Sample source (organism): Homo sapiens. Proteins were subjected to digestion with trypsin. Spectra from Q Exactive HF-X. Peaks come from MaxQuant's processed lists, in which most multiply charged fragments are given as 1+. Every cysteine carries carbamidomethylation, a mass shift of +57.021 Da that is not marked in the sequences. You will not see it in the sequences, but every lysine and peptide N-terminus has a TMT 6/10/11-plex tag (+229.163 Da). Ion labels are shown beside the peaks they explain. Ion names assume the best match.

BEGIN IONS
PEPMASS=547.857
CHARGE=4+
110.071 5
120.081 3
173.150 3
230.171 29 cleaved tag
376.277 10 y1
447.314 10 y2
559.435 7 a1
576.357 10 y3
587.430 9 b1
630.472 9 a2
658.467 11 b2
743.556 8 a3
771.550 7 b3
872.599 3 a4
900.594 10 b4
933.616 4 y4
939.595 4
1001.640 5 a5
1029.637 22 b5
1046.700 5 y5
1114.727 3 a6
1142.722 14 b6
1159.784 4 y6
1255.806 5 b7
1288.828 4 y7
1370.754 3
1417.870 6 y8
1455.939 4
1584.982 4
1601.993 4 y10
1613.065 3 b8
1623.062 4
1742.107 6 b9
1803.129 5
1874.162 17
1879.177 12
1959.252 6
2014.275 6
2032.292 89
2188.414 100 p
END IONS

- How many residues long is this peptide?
  Residues: 11.

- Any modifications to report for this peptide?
  No, none to report.

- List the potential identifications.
  KAIEELLKEAK [99%]